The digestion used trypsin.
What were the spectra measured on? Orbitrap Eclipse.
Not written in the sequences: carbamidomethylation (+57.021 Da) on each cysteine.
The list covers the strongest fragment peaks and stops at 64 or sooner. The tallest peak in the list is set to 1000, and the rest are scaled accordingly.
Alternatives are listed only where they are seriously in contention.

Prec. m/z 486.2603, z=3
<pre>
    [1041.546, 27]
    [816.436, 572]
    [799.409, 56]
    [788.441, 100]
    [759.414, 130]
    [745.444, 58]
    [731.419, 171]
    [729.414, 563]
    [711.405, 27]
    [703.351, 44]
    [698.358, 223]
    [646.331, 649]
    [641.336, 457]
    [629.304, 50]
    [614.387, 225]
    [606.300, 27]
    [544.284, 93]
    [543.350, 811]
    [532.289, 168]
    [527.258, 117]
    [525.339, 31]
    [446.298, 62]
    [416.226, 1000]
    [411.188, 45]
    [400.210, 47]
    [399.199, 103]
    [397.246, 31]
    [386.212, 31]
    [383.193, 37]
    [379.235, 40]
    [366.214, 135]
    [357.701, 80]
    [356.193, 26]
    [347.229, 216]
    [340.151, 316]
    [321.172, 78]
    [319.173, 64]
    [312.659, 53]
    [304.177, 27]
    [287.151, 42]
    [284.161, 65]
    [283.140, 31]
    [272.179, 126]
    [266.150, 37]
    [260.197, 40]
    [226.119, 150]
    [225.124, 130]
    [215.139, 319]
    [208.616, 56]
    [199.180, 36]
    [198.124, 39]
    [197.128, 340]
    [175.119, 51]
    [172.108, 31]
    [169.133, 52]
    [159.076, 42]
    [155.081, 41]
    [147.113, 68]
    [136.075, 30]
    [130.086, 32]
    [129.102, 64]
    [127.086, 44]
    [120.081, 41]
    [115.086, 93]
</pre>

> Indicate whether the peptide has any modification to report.
No modifications to list.

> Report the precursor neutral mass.
First m/z − 1.00728, then × 3: 1455.759 Da.

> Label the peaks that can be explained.
| m/z | ion |
|---|---|
| 175.119 | y1 |
| 319.173 | y3 |
| 416.226 | y4 |
| 208.616 | y4(2+) |
| 544.284 | y5 |
| 641.336 | y6 |
| 321.172 | y6(2+) |
| 698.358 | y7 |
| 304.177 | b2 |
| 532.289 | b4 |
| 646.331 | b5 |
| 759.414 | b6 |
| 816.436 | b7 |
| 1041.546 | b9 |
| 399.199 | y4-NH3 |
| 527.258 | y5-NH3 |
| 312.659 | y6-NH3(2+) |
| 287.151 | b2-NH3 |
| 629.304 | b5-NH3 |
| 799.409 | b7-NH3 |
| 400.210 | b7-NH3(2+) |
| 731.419 | a6 |
| 788.441 | a7 |
| 127.086 | internal GP-CO |
| 155.081 | internal GP |
| 198.124 | internal PQ-CO |
| 226.119 | internal PQ |
| 283.140 | internal GPQ |
| 120.081 | imm F |

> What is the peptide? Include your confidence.
FRLDNLGPQPGSR
P(correct): 0.99
Likely interfering peptide: ELDAPVSLK (2+), giving y1 147.113, y2 260.197, y3 347.229, y4 446.298, y5 543.350, y6 614.387, y7 729.414